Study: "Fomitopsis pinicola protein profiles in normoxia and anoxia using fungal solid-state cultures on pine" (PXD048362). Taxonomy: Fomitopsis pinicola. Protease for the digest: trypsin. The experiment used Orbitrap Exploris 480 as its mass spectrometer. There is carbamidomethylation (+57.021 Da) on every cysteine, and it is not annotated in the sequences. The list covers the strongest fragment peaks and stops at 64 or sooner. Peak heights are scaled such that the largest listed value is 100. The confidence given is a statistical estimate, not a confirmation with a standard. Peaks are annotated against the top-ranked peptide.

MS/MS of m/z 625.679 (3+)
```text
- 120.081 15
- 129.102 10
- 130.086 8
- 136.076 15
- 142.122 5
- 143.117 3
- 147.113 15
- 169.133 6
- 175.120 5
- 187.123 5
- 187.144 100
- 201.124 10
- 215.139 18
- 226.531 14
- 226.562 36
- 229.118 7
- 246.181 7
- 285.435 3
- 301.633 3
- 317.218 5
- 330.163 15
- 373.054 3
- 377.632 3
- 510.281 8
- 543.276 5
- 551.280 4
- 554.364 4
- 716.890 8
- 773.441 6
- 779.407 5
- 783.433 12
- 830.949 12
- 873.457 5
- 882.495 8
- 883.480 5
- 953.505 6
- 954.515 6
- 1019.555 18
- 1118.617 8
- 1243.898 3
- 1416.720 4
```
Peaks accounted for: 129.102 y1-H2O | 130.086 y1-NH3 | 136.076 imm(Y) | 147.113 y1 | 187.144 a2 | 201.124 int. SL | 215.139 b2 | 229.118 int. ID | 246.181 y2 | 317.218 y3 | 330.163 b3 | 510.281 y9²⁺ | 716.890 y14²⁺ | 773.441 y15²⁺ | 783.433 y7 | 830.949 y16²⁺ | 882.495 y8 | 1019.555 y9 | 1118.617 y10
Proposed sequence: TIDLGGSLVHVTTTYAVK
How sure: 0.99
Competing matches: -
PTMs: none | Formula: C84H139N21O27 | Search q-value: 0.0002 | Protein match: Dolichyl-diphosphooligosaccharide--protein glycosyltransferase subunit 1 (FOMPIDRAFT_1022267, S8FR41) | Precursor neutral mass: 1874.015 Da | Order not shown by the fragments: T1-I2, G5-L8, T12-Y15